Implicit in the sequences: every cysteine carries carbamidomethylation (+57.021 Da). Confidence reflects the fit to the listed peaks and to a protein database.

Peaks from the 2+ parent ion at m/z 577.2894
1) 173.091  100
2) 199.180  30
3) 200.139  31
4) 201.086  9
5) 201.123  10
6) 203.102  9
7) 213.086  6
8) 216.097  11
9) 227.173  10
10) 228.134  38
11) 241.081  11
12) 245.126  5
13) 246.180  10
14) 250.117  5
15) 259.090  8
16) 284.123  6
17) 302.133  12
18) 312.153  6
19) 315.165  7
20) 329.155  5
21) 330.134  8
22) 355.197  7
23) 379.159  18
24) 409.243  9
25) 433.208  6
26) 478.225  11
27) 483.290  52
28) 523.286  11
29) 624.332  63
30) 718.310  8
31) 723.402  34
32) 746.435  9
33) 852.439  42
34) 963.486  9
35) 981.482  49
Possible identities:
- TAEEVTNYVK | very strong, 99%
Mods: none
Molecular formula: C50H80N12O19
Theoretical neutral mass: 1152.5663 Da
Precursor error: -1.8 ppm
Share of listed intensity explained: 63%
Bonds covered: 7 of 9
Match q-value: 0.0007
Order not shown by the fragments: T1-A2, V9-K10
Assignments:
173.091	b2
201.086	int(AE)
201.123	int(VT)
216.097	int(TN)
241.081	int(EE-H2O)
246.180	y2
259.090	int(EE)
284.123	b3-H2O
302.133	b3
315.165	int(VTN)
379.159	int(TNY)
409.243	y3
478.225	int(VTNY)
523.286	y4
624.332	y5
723.402	y6
852.439	y7
981.482	y8

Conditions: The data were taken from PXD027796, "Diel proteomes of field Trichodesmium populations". Experimental condition: organism: Trichodesmium; material: colonies of mixed morphology; setting: open ocean surface, subtropical Atlantic; extract: SDS protein extract, tryptic digest. Digestion protease: trypsin. Which instrument? Q Exactive HF.